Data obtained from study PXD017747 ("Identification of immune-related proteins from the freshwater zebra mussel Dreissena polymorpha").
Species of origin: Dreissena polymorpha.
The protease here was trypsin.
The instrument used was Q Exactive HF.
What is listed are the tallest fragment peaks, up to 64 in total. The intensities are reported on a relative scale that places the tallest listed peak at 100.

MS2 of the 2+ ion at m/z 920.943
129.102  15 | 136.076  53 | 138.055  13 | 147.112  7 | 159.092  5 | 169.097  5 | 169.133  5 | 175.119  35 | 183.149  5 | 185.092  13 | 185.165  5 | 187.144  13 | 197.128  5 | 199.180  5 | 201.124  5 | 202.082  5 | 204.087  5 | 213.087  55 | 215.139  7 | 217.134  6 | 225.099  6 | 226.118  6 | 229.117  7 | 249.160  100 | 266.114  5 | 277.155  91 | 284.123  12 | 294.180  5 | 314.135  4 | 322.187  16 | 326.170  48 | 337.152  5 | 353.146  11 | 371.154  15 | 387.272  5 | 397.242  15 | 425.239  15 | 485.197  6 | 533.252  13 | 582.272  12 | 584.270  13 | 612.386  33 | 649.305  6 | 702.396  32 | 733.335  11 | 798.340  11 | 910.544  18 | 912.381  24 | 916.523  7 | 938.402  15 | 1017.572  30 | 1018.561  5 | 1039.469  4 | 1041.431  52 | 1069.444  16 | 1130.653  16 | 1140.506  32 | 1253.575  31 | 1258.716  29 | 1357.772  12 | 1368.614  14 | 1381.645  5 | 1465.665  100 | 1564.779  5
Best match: YLVPDLVENSEMEFR
Conf.: 0.99
Elemental formula: C82H125N19O27S
Taxon: Dreissena polymorpha
Precursor neutral mass: 1839.871 Da
Peak assignments: 136.076: Y immonium; 169.133: internal VP-CO; 175.119: y1; 185.092: internal PD-CO; 197.128: internal VP; 201.124: internal DL-CO; 202.082: internal NS; 213.087: internal PD; 229.117: internal DL; 249.160: a2; 277.155: b2; 322.187: y2; 326.170: internal PDL; 425.239: internal LVPD; 582.272: y4; 733.335: y12²⁺; 798.340: y6; 912.381: y7; 1041.431: y8; 1140.506: y9; 1253.575: y10; 1368.614: y11; 1465.665: y12